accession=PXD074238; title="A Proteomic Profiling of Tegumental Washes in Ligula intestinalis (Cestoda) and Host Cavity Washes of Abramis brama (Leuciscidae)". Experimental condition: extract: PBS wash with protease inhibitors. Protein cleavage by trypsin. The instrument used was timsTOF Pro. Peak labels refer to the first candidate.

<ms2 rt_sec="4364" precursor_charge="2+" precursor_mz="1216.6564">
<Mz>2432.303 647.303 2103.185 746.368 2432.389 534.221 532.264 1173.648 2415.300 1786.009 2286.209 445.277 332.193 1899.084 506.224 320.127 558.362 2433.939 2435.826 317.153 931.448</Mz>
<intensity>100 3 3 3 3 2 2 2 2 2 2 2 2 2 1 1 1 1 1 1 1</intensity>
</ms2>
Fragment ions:
1173.648,y10+
1786.009,y17+
1899.084,y18+ +L
2103.185,y20+ +GF
534.221,b5+
647.303,b6+ +L
746.368,b7+ +V
931.448,b10+ +GGA
506.224,a5+
2432.303,prec+
Possible peptides:
* DVDGFLVGGASLKPEFVDIINAR	fairly high
Mods: none
Monoisotopic mass: 2431.2747 Da
Precursor mass error: +9.7 ppm
Share of listed intensity explained: 87%
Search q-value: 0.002
Precursor neutral mass: 2431.298 Da
Cleavage: one end was not made by the enzyme